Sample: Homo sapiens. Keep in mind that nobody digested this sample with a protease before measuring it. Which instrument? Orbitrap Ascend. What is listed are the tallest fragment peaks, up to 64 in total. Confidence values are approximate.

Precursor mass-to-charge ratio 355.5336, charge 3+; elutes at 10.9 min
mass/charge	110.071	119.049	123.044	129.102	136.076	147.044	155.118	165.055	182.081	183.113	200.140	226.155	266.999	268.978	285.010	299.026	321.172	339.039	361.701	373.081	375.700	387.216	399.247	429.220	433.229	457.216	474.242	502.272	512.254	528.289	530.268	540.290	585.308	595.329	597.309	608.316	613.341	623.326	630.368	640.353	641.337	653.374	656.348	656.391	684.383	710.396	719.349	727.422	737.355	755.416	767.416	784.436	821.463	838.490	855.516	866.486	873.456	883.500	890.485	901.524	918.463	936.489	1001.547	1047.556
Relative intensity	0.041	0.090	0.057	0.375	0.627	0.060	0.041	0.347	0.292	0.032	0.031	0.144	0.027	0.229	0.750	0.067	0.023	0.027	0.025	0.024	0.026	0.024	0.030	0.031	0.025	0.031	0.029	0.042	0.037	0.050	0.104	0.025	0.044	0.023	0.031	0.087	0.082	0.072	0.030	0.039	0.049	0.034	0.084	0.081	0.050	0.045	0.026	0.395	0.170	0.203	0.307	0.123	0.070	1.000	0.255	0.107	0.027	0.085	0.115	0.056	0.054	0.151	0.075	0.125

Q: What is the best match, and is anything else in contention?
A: KAKEGRNVY 99%

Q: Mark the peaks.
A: 182.081 is y1+; 608.316 is y5+; 737.355 is y6+; 433.229 is y7++; 936.489 is y8+; 200.140 is b2+; 784.436 is b7+; 883.500 is b8+; 719.349 is y6-H2O+; 918.463 is y8-H2O+; 183.113 is b2-NH3+; 653.374 is b6-NH3+; 767.416 is b7-NH3+; 866.486 is b8-NH3+; 855.516 is a8+; 457.216 is int(EGRN); 136.076 is Y immonium